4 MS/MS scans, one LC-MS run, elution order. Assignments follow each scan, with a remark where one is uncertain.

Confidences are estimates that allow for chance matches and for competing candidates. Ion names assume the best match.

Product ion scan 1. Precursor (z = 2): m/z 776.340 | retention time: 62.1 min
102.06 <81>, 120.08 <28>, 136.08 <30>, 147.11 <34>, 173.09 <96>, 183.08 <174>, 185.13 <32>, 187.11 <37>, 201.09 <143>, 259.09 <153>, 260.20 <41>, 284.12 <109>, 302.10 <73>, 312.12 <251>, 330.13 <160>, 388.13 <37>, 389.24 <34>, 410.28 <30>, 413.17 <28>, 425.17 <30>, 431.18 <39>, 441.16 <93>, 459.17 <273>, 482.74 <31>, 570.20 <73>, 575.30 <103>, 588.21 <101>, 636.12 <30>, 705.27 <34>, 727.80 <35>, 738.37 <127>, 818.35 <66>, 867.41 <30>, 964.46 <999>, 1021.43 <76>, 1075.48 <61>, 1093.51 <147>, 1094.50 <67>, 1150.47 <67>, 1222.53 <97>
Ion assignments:
ion	m/z
y1	147.11
y2	260.20
y3	389.24
y5	575.30
y6	738.37
y7	867.41
y8	964.46
y8(2+)	482.74
y9	1093.51
y10	1222.53
b2	201.09
b3	330.13
b4	459.17
b5	588.21
y9-H2O	1075.48
b2-H2O	183.08
b3-H2O	312.12
b4-H2O	441.16
b5-H2O	570.20
a2	173.09
a4	431.18
internal-EE	259.09
internal-EEE	388.13
internal-PEYGEE	705.27
immonium E	102.06
immonium Y	136.08
ID: [Acetyl]-ASEEEPEYGEEIK 99%
Modifications: acetylation on the N-terminus | Formula: C66H98N14O29 | Order taken from the database: A1-S2, G9-E10

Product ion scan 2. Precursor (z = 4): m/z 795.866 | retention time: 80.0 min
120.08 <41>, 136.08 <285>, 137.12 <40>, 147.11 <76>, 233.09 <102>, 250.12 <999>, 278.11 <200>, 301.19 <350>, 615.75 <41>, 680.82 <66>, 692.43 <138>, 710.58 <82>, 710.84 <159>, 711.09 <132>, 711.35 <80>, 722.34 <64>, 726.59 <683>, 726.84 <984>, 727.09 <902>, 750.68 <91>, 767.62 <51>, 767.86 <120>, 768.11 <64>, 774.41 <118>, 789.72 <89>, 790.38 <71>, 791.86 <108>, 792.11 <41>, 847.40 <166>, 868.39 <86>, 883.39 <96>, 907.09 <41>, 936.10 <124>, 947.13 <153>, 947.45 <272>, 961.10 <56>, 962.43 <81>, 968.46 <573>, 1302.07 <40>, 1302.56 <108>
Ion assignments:
ion	m/z
y1	147.11
y3	301.19
y16(2+)	883.39
y24(3+)	907.09
y25(3+)	936.10
y26(4+)	726.59
b2	278.11
a2	250.12
immonium Y	136.08
y26(4+) isotope	726.84
y26(4+) 2nd isotope	727.09
ID: NYPSLELDKM[Oxidation]AHGYGEESEEERGLEPGK 60%; or none of these 40%

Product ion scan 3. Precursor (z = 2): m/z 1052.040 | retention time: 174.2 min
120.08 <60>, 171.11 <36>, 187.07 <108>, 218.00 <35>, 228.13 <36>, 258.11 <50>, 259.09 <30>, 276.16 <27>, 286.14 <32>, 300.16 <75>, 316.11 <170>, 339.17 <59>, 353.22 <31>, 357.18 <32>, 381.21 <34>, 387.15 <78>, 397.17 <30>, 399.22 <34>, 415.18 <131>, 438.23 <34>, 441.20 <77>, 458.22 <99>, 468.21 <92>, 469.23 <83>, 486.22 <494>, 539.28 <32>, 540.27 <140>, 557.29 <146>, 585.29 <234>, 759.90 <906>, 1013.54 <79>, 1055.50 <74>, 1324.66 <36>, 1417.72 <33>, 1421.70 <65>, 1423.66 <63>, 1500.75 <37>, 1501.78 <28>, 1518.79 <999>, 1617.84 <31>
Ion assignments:
ion	m/z
y2	276.16
y9	1055.50
y12	1324.66
y14	1518.79
y14(2+)	759.90
y15	1617.84
b2	187.07
b3	316.11
b4	415.18
b5	486.22
b6	585.29
b4-H2O	397.17
b5-H2O	468.21
a5	458.22
a6	557.29
internal-VA	171.11
internal-EE	259.09
internal-EVA	300.16
internal-EVAV	399.22
ID: GEEVAVPPGLVGYVMVTEEK 90%
Modifications: none | Formula: C94H151N21O31S | Order taken from the database: G1-E2, G9-V11, G12-E18, E19-K20

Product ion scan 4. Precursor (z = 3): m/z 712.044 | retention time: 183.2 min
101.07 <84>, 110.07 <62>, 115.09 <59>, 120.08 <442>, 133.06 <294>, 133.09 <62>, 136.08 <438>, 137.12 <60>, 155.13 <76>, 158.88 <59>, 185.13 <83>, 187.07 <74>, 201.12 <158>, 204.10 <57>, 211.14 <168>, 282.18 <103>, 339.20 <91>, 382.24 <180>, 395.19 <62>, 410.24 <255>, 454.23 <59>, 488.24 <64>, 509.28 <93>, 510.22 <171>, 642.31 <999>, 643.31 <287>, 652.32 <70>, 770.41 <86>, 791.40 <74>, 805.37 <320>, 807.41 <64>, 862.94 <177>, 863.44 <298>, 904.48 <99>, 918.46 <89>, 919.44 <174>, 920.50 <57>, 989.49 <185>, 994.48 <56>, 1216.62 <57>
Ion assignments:
ion	m/z
y4	488.24
y6	642.31
y7	805.37
y8	918.46
y9	989.49
y16(2+)	862.94
b4	339.20
b5	410.24
b10	919.44
a2	101.07
a5	382.24
internal-LA	185.13
internal-PL	211.14
internal-APL	282.18
internal-PPAE	395.19
internal-PPAED	510.22
immonium Y	136.08
y16(2+) isotope	863.44
ID: GAPLAPPAEDLLALYPGPDEK 90%
Modifications: none | Formula: C98H152N22O31 | Order taken from the database: G1-L4, P6-D10, P16-G17, P18-K21

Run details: Species: Homo sapiens. The digestion used trypsin. Peptides were fragmented with HCD.